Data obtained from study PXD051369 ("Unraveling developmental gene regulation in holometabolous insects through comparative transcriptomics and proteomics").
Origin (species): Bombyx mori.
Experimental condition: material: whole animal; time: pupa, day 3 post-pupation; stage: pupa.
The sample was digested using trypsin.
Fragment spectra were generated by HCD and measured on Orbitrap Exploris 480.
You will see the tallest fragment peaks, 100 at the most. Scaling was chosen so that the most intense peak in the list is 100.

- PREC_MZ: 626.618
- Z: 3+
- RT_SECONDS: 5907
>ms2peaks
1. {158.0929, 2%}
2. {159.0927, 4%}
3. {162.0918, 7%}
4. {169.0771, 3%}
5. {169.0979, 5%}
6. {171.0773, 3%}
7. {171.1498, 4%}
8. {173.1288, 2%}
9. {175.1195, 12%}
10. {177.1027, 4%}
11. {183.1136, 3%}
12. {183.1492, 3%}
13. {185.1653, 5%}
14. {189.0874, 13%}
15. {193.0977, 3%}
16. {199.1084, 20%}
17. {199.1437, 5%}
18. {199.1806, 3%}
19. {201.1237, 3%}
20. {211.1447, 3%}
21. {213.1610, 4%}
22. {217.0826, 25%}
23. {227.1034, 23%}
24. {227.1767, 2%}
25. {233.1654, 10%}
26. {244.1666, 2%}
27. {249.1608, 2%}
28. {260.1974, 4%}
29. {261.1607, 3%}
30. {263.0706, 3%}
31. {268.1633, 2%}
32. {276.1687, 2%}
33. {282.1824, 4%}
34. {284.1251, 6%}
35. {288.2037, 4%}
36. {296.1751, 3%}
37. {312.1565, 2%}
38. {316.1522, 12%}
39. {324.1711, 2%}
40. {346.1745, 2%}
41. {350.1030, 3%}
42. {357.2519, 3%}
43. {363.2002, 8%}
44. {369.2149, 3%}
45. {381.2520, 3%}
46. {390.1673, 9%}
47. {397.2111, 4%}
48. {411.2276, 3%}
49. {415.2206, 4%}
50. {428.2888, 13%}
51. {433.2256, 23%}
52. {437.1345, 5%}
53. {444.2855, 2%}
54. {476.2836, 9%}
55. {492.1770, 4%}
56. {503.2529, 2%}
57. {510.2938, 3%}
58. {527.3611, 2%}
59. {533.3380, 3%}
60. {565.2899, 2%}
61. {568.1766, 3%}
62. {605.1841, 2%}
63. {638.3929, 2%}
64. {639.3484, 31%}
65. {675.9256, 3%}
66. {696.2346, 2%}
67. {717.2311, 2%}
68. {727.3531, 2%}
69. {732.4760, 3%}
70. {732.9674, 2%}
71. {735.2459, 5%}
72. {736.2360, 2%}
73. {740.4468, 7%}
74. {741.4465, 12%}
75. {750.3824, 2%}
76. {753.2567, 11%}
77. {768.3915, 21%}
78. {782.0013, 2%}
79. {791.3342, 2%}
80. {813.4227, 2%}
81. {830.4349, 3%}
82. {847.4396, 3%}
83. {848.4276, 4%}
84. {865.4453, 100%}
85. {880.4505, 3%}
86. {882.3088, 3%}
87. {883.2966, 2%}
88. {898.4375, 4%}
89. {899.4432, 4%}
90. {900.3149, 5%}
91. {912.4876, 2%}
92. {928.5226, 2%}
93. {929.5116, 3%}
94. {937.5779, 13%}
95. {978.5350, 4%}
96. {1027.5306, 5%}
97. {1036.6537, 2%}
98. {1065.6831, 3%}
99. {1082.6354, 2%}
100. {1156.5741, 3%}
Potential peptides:
  SSM[Oxidation]DMQGFIPEYLSTR, 90%
  SSMDM[Oxidation]QGFIPEYLSTR, 5%
Elemental formula: C80H124N20O28S2 | Theoretical neutral mass: 1876.8335 Da | Matched intensity: 57% | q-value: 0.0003 | Residues whose order the peaks leave open: S1-D4
Annotation for the first candidate: 865.45 -> y7, 639.35 -> y5, 433.23 -> y7++, 227.10 -> internal PE, 768.39 -> y6, 199.11 -> internal PE-CO, 189.09 -> internal ST, 175.12 -> y1, 753.26 -> b7, 233.17 -> internal FI-CO, 476.28 -> y4, 390.17 -> internal PEY, 363.20 -> y3, 437.13 -> b4, 735.25 -> b7-H2O, 978.54 -> y8, 882.31 -> b8-H2O, 201.12 -> internal LS, 568.18 -> b5, 171.08 -> internal ST-H2O, 183.15 -> internal IP-CO, 847.44 -> y7-H2O, 183.11 -> internal LS-H2O, 263.07 -> internal M[Oxidation]D, 350.10 -> internal SM[Oxidation]D, 261.16 -> internal FI, 211.14 -> internal IP, 736.24 -> b7-NH3, 696.23 -> b6, 158.09 -> y1-NH3, 173.13 -> internal LS-CO, 276.17 -> y2, 750.38 -> y6-H2O, 883.30 -> b8-NH3, 346.17 -> y3-NH3, 503.25 -> internal IPEY
Likely interfering peptide: SEVVIVSVKPDVVVPALK, 3+, precursor 626.72. Ions: 217.08 -> b2, 260.20 -> y2, 316.15 -> b3, 415.22 -> b4, 428.29 -> y4, 527.36 -> y5, 937.58 -> y9